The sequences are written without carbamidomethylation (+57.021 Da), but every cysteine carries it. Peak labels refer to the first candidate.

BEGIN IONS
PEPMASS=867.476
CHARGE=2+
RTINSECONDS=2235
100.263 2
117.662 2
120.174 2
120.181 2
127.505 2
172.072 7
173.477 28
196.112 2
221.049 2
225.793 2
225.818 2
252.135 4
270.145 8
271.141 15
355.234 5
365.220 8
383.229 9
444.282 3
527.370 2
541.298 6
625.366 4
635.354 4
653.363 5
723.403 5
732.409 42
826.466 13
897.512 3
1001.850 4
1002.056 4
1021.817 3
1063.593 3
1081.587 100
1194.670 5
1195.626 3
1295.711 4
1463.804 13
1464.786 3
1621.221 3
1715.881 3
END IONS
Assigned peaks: 444.28 y4; 826.47 y8; 897.51 y9 +A; 1081.59 y11 +PS; 541.30 y11 2+; 1194.67 y12 +I; 1295.71 y13 +T; 1463.80 y15 +PA; 732.41 y15 2+; 172.07 b2 +NG; 271.14 b3 +V; 653.36 b7; 723.40 y15-H2O 2+; 635.35 b7-H2O; 625.37 a7; 252.14 internal PAT-H2O; 270.15 internal PAT; 383.23 internal PATI
Candidate: NGVPATIPSAPSPTPLSK
Match confidence: 0.90
Not ruled out: nothing close
PTMs: none; Formula: C77H128N20O25; Monoisotopic mass: 1732.9359 Da; Bond coverage: 8 of 17; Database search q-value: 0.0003; Species: Schizosaccharomyces japonicus

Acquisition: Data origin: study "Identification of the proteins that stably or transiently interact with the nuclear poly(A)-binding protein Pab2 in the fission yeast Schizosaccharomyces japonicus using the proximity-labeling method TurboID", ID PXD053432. The sample was obtained from Schizosaccharomyces japonicus. Recorded for this sample: material: vegetative cells; genotype: Pab2-TurboID fusion; treatment: bait: Pab2-TurboID proximity labeling; extract: streptavidin enrichment of biotinylated proteins. Proteolysis was carried out with trypsin. Spectra were recorded on Orbitrap Fusion using HCD fragmentation.